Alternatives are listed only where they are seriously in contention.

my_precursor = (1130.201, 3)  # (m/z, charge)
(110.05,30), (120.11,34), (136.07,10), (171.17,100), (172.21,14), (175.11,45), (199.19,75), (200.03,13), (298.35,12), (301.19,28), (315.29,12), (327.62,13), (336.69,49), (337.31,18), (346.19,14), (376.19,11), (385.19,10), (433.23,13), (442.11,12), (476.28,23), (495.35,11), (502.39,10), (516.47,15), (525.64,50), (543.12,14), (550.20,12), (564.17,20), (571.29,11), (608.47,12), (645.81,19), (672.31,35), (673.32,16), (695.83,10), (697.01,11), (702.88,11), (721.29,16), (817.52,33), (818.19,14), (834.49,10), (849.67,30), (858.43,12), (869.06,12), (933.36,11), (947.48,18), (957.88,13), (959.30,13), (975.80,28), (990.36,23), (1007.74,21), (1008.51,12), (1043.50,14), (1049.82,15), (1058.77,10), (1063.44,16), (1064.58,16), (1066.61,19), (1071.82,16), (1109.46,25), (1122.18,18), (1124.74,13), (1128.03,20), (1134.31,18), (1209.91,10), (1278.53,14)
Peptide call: VVFSSSNIHYLQGGSDGTM(ox)NNDVYDELVRR (0.99)
Modifications: oxidation on M19
Formula: C144H222N42O51S
Calculated mass: 3387.5790 Da
Matched intensity: 47%
From protein: Putative tail sheath protein (SPN3US_0256, G5DEZ9)
Location: 356-385
Taxon: Salmonella phage
Precursor neutral mass: 3387.581 Da
Order not fixed by the main ion series: S5-N7, G13-M19, N21-D22, V23-D25, E26-R29
Fragment assignments: imm. H = 110.05 | imm. F = 120.11 | imm. Y = 136.07 | a2 = 171.17 | y1 = 175.11 | b2 = 199.19 | y5 2+ = 336.69 | b3 = 346.19 | b4 = 433.23 | y8 2+ = 525.64 | y5 = 672.31 | y5 iso1 = 673.32 | y11 2+ = 697.01 | b7 = 721.29 | b8 = 834.49 | y7-NH3 = 933.36 | y18 2+ = 1007.74 | y19 2+ = 1071.82 | y20 2+ = 1128.03 | y21 2+ = 1209.91 | y10 = 1278.53

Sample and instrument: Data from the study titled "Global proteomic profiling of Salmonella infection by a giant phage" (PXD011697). Sample species: Salmonella phage SPN3US. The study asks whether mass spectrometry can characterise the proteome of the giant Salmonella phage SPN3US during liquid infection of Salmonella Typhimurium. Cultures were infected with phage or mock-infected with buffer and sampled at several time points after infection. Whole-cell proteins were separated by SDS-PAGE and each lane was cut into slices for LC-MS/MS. Experimental condition: material: cells; medium: M9CA medium with glucose. Protein digestion was performed with trypsin. Note that the instrument was Orbitrap Fusion Lumos. Fragments were measured at unit resolution, so match them within 0.5 m/z.